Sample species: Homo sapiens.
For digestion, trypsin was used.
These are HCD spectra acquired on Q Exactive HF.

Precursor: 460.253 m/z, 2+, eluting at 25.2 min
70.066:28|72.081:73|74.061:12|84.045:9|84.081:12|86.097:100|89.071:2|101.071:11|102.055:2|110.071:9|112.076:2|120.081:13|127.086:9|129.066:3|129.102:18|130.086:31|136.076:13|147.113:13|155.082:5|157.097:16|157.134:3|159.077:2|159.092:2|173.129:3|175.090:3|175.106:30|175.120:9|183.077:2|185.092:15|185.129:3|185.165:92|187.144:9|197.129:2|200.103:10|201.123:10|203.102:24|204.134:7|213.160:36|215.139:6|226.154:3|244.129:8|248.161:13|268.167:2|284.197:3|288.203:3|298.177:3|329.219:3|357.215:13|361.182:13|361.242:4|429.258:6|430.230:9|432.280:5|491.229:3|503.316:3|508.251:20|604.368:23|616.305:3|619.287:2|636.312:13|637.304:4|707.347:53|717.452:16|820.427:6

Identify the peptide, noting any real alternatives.
VLAQFGER (confidence 0.99)

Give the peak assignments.
V immonium 72.081; E-H2O immonium 84.045; L/I immonium 86.097; Q immonium 101.071; E immonium 102.055; F immonium 120.081; int(LA-CO) 157.134; y1 175.120; int(LA) 185.129; a2 185.165; int(AQ) 200.103; b2 213.160; b3 284.197; y3 361.182; y4-NH3 491.229; y4 508.251; y5-NH3 619.287; y5 636.312; y6 707.347; y7 820.427

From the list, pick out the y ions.
y1, y3, y4, y5, y6 and y7.

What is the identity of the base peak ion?
The ion at m/z 86.097 is L/I immonium, corresponding to the immonium ion of leucine or isoleucine.

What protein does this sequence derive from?
Nischarin (NISCH, Q9Y2I1), residues 424 to 431.